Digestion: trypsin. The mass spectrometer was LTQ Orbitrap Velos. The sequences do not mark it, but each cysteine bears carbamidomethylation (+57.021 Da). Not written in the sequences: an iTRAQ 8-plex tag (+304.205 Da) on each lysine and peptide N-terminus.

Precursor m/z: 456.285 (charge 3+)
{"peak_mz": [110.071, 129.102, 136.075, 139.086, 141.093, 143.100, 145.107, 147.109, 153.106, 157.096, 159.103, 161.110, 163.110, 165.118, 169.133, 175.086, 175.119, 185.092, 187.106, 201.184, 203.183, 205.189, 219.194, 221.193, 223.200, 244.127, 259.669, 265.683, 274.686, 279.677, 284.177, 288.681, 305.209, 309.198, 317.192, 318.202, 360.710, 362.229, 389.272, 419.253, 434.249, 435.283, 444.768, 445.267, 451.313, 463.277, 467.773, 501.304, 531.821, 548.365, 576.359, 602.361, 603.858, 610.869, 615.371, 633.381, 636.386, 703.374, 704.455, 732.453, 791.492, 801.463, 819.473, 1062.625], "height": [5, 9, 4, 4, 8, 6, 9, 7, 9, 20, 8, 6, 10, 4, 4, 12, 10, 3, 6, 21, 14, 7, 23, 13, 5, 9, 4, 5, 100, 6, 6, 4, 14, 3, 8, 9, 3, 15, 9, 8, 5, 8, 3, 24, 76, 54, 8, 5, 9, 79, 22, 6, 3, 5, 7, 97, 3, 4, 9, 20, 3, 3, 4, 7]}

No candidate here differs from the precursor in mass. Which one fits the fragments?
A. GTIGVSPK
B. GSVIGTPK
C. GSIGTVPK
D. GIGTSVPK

A fits best. Looking at matched b and y ions, we get 11 for A, 5 for B, 5 for C and 6 for D.

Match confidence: 99%
Assignments:
- 129.10: int(GV-CO)
- 157.10: int(GV)
- 185.09: int(SP)
- 187.11: int(VS)
- 244.13: int(GVS)
- 274.69: y2++
- 305.21: whole tag
- 309.20: y3-H2O++
- 318.20: y3++
- 362.23: b1
- 435.28: a2
- 445.27: b2-H2O
- 451.31: y1
- 463.28: b2
- 548.37: y2
- 576.36: b3
- 615.37: b4-H2O
- 633.38: b4
- 704.46: a5
- 732.45: b5
- 791.49: y5
- 801.46: b6-H2O
- 819.47: b6